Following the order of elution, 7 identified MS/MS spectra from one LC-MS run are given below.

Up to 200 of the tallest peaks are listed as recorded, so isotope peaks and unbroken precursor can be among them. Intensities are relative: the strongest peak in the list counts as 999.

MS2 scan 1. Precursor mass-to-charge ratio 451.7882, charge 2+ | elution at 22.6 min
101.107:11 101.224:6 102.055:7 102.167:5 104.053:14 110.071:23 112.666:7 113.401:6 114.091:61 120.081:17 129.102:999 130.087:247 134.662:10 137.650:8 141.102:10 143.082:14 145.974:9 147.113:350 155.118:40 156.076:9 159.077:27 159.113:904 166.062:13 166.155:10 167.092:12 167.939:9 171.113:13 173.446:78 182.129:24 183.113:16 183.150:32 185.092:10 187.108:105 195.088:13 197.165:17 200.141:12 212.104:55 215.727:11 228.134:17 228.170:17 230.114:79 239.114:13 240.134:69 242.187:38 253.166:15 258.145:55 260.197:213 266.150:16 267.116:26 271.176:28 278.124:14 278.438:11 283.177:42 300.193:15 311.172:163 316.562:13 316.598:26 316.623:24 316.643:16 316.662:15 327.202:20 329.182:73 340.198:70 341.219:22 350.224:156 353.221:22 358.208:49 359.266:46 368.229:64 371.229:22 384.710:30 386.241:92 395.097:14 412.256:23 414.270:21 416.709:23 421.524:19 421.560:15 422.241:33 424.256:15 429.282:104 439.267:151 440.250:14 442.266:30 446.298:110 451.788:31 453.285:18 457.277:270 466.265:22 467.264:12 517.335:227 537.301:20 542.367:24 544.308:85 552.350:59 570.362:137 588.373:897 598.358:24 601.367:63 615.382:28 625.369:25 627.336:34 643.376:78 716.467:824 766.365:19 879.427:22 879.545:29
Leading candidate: SVKAASVLK - confident, 99%
Formula: C40H75N11O12
Calculated mass: 901.5597 Da
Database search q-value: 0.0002
Annotated peaks: imm. K at 101.107, y(1)-H2O at 129.102, y(1)-NH3 at 130.087, internal AA at 143.082, y(1) at 147.113, internal AS at 159.077, a(2) at 159.113, b(2) at 187.108, internal KA at 200.141, internal AAS-H2O at 212.104, internal VK at 228.170, internal AAS at 230.114, internal ASV-H2O at 240.134, y(2)-H2O at 242.187, internal ASV at 258.145, y(2) at 260.197, internal KAA at 271.176, internal SVL at 300.193, internal AASV at 329.182, y(7)-NH3++ at 350.224, internal KAAS at 358.208, y(3) at 359.266, b(4)-H2O at 368.229, internal ASVL at 371.229, b(4) at 386.241, a(5) at 429.282, b(5)-H2O at 439.267, b(5)-NH3 at 440.250, y(4) at 446.298, p++ at 451.788, b(5) at 457.277, y(5) at 517.335, b(6) at 544.308, y(6)-H2O at 570.362, y(6) at 588.373, a(7) at 615.382, b(7)-H2O at 625.369, b(7) at 643.376, y(7) at 716.467

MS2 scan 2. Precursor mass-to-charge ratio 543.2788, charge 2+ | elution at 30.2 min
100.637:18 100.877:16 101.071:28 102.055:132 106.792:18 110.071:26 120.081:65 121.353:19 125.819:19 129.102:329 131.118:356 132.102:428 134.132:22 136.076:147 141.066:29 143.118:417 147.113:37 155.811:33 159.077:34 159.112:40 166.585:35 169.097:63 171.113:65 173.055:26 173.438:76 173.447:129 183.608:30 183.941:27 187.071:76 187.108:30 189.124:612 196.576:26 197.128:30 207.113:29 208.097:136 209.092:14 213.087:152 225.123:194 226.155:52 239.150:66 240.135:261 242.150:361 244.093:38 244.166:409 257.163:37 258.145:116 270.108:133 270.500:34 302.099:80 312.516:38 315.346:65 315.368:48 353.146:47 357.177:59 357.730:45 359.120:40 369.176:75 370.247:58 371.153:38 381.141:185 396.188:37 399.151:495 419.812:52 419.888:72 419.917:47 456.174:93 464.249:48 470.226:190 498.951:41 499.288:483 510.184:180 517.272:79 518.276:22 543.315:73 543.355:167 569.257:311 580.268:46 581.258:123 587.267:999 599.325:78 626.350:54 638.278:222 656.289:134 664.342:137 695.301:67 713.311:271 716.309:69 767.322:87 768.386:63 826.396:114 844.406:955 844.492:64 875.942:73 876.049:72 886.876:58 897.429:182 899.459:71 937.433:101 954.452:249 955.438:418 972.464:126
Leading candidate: LQKEPDGEGL - confident, 99%
Formula: C46H76N12O18
Calculated mass: 1084.5401 Da
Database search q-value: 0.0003
Annotated peaks: imm. Q at 101.071, imm. E at 102.055, y(1) at 132.102, internal GE-CO at 159.077, y(2)-H2O at 171.113, internal DG at 173.055, internal GE at 187.071, y(2) at 189.124, internal PD at 213.087, b(2)-NH3 at 225.123, internal KE-H2O at 240.135, b(2) at 242.150, internal GEG at 244.093, internal QK at 257.163, internal KE at 258.145, internal PDG at 270.108, internal DGE at 302.099, y(4)-H2O at 357.177, internal DGEG at 359.120, b(3) at 370.247, internal EPDG at 399.151, internal PDGEG at 456.174, internal KEPD at 470.226, b(4) at 499.288, y(6)-H2O at 569.257, y(6) at 587.267, y(7) at 716.309, b(7) at 768.386, y(8)-H2O at 826.396, y(8) at 844.406, b(8) at 897.429, b(9)-NH3 at 937.433, b(9) at 954.452, y(9)-NH3 at 955.438, y(9) at 972.464

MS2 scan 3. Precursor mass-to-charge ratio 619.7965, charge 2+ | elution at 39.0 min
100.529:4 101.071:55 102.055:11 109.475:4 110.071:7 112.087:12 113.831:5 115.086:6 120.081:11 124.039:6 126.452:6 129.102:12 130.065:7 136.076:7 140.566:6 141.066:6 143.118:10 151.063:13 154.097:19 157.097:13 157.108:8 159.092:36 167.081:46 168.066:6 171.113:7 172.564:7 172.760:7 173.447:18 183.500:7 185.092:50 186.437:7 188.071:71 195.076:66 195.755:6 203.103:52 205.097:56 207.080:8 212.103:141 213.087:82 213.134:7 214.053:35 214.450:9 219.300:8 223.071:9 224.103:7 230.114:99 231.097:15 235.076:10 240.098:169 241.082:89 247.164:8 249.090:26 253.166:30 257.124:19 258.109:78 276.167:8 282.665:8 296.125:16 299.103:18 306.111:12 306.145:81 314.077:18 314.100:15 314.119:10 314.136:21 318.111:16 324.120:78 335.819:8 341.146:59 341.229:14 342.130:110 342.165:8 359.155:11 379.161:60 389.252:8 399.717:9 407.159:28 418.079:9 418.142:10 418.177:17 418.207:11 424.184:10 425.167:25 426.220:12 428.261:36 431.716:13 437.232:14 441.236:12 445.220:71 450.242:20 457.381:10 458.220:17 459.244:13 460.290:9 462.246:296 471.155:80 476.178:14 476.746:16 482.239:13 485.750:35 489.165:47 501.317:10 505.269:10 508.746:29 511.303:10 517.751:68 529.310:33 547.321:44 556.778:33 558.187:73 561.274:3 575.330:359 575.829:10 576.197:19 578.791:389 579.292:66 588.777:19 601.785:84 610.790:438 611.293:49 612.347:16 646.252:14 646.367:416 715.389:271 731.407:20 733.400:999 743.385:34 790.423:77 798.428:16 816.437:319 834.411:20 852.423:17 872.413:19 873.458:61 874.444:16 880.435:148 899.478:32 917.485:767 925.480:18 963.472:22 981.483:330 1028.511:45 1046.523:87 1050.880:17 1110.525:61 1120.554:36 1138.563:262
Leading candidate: QETM[Oxidation]SAIRTW - confident, 99%
Formula: C52H83N15O18S
Calculated mass: 1237.5761 Da
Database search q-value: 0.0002
Annotated peaks: a(1) at 101.071, imm. E at 102.055, imm. R-NH3 at 112.087, imm. W at 159.092, internal ET-CO at 203.103, y(1) at 205.097, internal M[Oxidation]S-CO at 207.080, internal ET-H2O at 213.087, a(2) at 230.114, internal ET at 231.097, internal M[Oxidation]S at 235.076, b(2)-H2O at 240.098, b(2)-NH3 at 241.082, internal TM[Oxidation] at 249.090, b(2) at 258.109, internal M[Oxidation]SA at 306.111, y(2) at 306.145, b(3)-H2O at 341.146, internal AIR at 341.229, b(3)-NH3 at 342.130, b(3) at 359.155, internal TM[Oxidation]SA at 407.159, internal SAIR at 428.261, y(7)-H2O++ at 431.716, y(3)-NH3 at 445.220, b(8)-H2O++ at 458.220, y(3) at 462.246, y(8)-H2O++ at 482.239, b(4)-NH3 at 489.165, b(9)-H2O++ at 508.746, b(9)++ at 517.751, y(4) at 575.330, b(5)-NH3 at 576.197, p-H2O++ at 610.790, p-H2O++ iso1 at 611.293, b(6)-H2O at 646.252, y(5) at 646.367, y(6)-H2O at 715.389, y(6) at 733.400, y(7)-CH4SO at 816.437, y(7) at 880.435, y(8)-CH4SO at 917.485, y(8)-H2O at 963.472, y(8) at 981.483, y(9)-CH4SO at 1046.523, y(9) at 1110.525

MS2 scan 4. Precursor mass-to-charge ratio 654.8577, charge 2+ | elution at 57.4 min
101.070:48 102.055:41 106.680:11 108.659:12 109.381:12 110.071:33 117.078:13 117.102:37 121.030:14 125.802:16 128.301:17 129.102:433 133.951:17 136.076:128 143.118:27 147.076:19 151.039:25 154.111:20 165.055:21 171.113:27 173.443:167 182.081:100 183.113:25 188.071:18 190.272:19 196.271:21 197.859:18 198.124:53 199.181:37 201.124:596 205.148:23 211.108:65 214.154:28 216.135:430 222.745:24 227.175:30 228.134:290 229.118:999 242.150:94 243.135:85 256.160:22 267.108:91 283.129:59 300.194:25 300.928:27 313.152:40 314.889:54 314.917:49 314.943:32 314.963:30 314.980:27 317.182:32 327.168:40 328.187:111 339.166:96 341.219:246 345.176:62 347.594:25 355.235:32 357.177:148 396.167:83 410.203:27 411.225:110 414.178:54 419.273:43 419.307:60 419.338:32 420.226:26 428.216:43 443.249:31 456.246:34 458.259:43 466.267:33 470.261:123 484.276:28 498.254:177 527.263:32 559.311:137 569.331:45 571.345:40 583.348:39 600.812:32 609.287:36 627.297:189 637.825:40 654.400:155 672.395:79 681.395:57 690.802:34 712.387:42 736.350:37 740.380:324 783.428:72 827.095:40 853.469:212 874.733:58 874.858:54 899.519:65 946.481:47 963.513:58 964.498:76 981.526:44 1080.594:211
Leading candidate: VEVQLLESKTY - confident, 99%
Formula: C59H97N13O20
Calculated mass: 1307.6973 Da
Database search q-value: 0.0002
Annotated peaks: imm. Q at 101.070, imm. E at 102.055, imm. Y at 136.076, y(1) at 182.081, internal SK-H2O at 198.124, internal LL-CO at 199.181, a(2) at 201.124, b(2)-H2O at 211.108, internal QL-CO at 214.154, internal SK at 216.135, internal LL at 227.175, internal VQ at 228.134, b(2) at 229.118, internal QL at 242.150, internal LE at 243.135, y(2) at 283.129, a(3) at 300.194, internal SKT at 317.182, internal ESK-H2O at 327.168, b(3) at 328.187, internal EVQ-H2O at 339.166, internal VQL at 341.219, internal ESK at 345.176, internal QLL at 355.235, internal EVQ at 357.177, y(3) at 411.225, internal LLES at 443.249, b(4) at 456.246, internal LESK at 458.259, internal EVQL at 470.261, internal QLLE at 484.276, y(4) at 498.254, b(5) at 569.331, y(5)-H2O at 609.287, y(5) at 627.297, y(6) at 740.380, y(7) at 853.469, y(8)-H2O at 963.513, y(8)-NH3 at 964.498, y(8) at 981.526, y(9) at 1080.594

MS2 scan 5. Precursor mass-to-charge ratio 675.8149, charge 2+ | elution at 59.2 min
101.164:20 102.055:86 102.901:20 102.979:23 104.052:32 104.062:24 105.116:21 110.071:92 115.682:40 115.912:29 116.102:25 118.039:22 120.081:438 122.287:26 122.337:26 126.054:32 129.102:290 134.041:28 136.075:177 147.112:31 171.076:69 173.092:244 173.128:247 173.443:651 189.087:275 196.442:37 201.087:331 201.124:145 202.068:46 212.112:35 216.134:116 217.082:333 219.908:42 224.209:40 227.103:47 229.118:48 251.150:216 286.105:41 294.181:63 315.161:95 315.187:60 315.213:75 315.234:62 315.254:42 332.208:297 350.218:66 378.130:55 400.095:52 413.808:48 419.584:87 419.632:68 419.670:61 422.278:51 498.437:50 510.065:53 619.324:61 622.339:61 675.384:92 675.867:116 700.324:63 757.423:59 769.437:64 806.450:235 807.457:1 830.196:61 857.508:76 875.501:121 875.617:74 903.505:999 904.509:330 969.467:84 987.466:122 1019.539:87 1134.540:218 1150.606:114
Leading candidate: SEFDDTFSKKF - confident, 98%
Formula: C62H87N13O21
Calculated mass: 1349.6139 Da
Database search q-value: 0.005
Annotated peaks: imm. E at 102.055, imm. F at 120.081, a(2) at 189.087, b(2) at 217.082, y(2) at 294.181, y(3) at 422.278, y(6) at 757.423, y(8)-H2O at 969.467, y(8) at 987.466, y(9) at 1134.540

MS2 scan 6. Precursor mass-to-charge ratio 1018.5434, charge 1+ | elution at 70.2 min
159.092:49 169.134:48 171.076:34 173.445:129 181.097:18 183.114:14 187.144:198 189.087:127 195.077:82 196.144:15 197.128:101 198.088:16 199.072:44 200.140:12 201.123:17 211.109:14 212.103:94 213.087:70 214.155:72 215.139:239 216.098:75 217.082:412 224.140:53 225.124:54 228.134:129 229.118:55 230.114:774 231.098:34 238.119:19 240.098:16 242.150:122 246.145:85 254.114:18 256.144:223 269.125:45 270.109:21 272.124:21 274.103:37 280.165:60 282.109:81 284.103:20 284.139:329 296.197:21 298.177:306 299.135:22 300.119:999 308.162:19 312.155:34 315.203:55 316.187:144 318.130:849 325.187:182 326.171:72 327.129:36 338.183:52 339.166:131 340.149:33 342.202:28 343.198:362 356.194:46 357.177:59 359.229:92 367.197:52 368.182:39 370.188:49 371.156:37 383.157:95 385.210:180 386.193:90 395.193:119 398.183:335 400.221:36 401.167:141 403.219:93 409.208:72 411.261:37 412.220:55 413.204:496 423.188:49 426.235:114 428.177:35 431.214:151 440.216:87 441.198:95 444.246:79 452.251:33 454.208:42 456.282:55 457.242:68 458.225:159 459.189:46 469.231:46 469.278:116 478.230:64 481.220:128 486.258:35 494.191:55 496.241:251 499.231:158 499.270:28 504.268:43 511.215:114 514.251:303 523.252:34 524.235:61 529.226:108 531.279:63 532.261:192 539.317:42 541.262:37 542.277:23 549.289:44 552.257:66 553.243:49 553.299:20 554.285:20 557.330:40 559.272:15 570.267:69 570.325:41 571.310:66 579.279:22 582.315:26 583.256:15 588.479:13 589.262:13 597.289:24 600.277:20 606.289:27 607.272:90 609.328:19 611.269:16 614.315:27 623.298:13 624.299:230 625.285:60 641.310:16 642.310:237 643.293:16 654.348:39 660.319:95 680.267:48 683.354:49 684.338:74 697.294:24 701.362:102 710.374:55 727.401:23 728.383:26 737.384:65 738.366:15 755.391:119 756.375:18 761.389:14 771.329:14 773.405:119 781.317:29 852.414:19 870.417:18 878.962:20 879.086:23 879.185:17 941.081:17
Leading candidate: SETITQLNL - confident, 99%
Formula: C43H75N11O17
Calculated mass: 1017.5342 Da
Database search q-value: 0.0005
Annotated peaks: a(2) at 189.087, b(2) at 217.082, y(2)-H2O at 228.134, y(2) at 246.145, internal TIT-H2O at 298.177, internal TIT at 316.187, b(3) at 318.130, internal ITQ-H2O at 325.187, internal ITQ at 343.198, internal QLN at 356.194, y(3) at 359.229, a(4) at 403.219, b(4)-H2O at 413.204, b(4) at 431.214, internal TITQ at 444.246, internal ITQL at 456.282, internal TQLN at 457.242, y(4)-H2O at 469.278, a(5) at 504.268, b(5)-H2O at 514.251, b(5) at 532.261, y(5)-H2O at 570.325, y(5)-NH3 at 571.310, b(6)-H2O at 642.310, b(6)-NH3 at 643.293, b(6) at 660.319, b(7)-H2O at 755.391, b(7)-NH3 at 756.375, b(7) at 773.405, b(8)-NH3 at 870.417

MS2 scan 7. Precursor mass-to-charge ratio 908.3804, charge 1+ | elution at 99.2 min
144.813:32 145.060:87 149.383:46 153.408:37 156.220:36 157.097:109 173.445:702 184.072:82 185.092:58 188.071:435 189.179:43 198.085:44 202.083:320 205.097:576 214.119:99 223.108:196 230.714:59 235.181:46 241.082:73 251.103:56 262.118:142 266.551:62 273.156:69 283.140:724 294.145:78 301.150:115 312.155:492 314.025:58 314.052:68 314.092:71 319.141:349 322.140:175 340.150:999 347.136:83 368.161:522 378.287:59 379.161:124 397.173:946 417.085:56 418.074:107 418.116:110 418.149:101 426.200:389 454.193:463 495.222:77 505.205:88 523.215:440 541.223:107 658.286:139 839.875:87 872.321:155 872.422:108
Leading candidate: [Gln->pyro-Glu]-QEVGGSYW - confident, 99%
Formula: C42H53N9O14
Calculated mass: 907.3712 Da
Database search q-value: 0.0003
Annotated peaks: internal GS at 145.060, internal VG at 157.097, internal GGS-H2O at 184.072, internal GGS at 202.083, y(1) at 205.097, internal VGG at 214.119, internal SY-CO at 223.108, b(2) at 241.082, internal SY at 251.103, internal VGGS at 301.150, a(3) at 312.155, b(3) at 340.150, y(2) at 368.161, b(4)-H2O at 379.161, b(4) at 397.173, a(5) at 426.200, b(5) at 454.193, b(6)-H2O at 523.215, b(6) at 541.223

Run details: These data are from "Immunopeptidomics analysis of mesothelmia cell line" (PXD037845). Sample species: Homo sapiens. A protease was not used on the sample before the peptides were measured. The mass spectrometer used for acquisition was Orbitrap Fusion.